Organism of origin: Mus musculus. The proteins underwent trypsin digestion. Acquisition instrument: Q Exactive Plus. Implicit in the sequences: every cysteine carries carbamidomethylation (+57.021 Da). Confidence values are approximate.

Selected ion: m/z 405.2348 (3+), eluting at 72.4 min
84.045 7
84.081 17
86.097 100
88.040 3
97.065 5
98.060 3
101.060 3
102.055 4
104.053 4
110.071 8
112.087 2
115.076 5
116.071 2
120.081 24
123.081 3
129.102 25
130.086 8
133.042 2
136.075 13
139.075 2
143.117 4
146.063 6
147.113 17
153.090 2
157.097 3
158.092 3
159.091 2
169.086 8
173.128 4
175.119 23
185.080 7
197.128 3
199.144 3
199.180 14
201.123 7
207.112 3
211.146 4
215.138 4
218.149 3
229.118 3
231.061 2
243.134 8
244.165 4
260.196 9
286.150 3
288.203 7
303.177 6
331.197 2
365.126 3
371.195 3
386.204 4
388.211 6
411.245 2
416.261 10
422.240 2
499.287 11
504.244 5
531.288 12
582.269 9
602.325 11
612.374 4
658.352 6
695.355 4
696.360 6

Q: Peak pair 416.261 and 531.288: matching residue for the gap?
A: The distance between the peaks is 115.027, which fits the residue mass of aspartate (D), 115.027.

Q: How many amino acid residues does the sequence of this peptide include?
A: 10 residues long.

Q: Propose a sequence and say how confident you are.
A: KQELLADIQR
Confidence: 99%

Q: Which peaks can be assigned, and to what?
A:
175.119  y1
303.177  y2
416.261  y3
531.288  y4
602.325  y5
386.204  b3
499.287  b4
612.374  b5
158.092  y1-NH3
286.150  y2-NH3
120.081  b2-H2O++
201.123  int DI-CO
215.138  int EL-CO
229.118  int DI
243.134  int EL
371.195  int QEL
84.045  E-H2O immonium
84.081  K-NH3 immonium
86.097  L/I immonium
88.040  D immonium
102.055  E immonium
112.087  R-NH3 immonium

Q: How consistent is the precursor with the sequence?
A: Taking 405.2348 as the calculated m/z, the error equals -0.1 ppm.